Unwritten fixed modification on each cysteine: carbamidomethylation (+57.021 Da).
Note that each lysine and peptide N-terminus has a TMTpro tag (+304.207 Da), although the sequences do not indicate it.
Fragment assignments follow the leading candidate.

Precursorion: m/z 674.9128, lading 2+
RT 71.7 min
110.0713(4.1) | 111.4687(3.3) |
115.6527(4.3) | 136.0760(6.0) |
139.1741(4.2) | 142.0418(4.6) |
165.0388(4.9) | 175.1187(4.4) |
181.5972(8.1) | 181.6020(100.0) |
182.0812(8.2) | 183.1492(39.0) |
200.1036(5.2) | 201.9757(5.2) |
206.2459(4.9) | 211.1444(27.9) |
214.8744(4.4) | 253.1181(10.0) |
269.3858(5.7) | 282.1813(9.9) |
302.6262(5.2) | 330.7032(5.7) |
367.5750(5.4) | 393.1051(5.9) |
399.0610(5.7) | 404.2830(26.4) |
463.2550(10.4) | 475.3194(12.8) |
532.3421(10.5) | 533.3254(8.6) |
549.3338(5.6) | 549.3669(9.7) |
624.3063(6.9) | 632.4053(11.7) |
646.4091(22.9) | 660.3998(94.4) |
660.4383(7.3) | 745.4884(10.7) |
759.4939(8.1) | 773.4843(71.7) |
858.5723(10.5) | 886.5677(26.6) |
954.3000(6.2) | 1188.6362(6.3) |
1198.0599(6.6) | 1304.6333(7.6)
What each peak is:
182.0812 → y1
253.1181 → y2
463.2550 → y4
404.2830 → b1
475.3194 → b2
532.3421 → b3
660.3998 → b4
773.4843 → b5
886.5677 → b6
632.4053 → a4
745.4884 → a5
858.5723 → a6
183.1492 → int LP-CO
211.1444 → int LP
282.1813 → int PLA
136.0760 → imm. Y
Rank 1: VAGQLLPLAY
Confidence: confident
Monoisotopic mass: 1347.8087 Da
Mass error: +1.8 ppm
Matched intensity: 57%
Cleavages seen: 8 of 9
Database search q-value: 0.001
Protein's organism: Mus musculus
Neutral mass: 1347.811 Da
Order taken from the database: P7-L8

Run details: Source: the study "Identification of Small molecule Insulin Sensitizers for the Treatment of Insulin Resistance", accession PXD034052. The sample was taken from Mus musculus. Reduction, alkylation, SP3 cleanup, trypsin/Lys-C digestion, TMTpro-16plex labelling, pooling, basic pH reverse-phase fractionation (24 fractions, 12 analysed), stage-tip desalting, LC-MS/MS on Orbitrap Eclipse. Experimental condition: multiplex: pooled TMTpro-16plex channels of mixed experimental conditions. Digestion was done with trypsin. Instrument used: Orbitrap Eclipse. Fragmentation used: HCD.